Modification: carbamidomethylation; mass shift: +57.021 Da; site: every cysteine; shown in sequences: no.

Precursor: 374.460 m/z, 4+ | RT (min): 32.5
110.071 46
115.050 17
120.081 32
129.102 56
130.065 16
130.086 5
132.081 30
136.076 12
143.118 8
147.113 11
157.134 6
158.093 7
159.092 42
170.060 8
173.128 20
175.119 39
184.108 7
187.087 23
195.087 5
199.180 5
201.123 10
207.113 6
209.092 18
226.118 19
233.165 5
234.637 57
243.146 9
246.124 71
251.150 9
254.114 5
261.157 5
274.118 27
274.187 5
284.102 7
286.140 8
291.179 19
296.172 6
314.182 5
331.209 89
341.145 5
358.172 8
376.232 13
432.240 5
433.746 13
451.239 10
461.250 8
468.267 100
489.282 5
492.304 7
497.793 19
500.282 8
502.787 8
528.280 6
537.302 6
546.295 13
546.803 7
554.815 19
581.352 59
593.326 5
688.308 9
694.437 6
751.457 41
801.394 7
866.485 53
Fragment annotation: 468.267: y4; 331.209: y3; 246.124: int(SW-CO); 581.352: y5; 234.637: y4²⁺; 866.485: y8; 110.071: immonium H; 159.092: immonium W; 751.457: y7; 175.119: y1; 274.118: int(SW); 173.128: a2; 554.815: y10²⁺; 497.793: y9²⁺; 291.179: y5²⁺; 376.232: y7²⁺; 433.746: y8²⁺; 201.123: b2; 451.239: y4-NH3; 251.150: int(LH); 243.146: int(NK); 358.172: int(NKD); 461.250: y12³⁺; 286.140: int(DGI); 801.394: b7; 158.093: y1-NH3; 694.437: y6; 195.087: int(HG); 314.182: y3-NH3; 489.282: y9-NH3²⁺; 432.240: y11³⁺; 274.187: y2
Proposed peptide: LSWNKDGILHGVR [very strong, 99%]
Mods: none
Molecular formula: C67H107N21O18
Theoretical neutral mass: 1493.8103 Da
Explained intensity: 69%
Stretches of unproven order: none

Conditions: Sample details: run type: standard. The fragmentation method was HCD. The sample consists of synthetic peptides.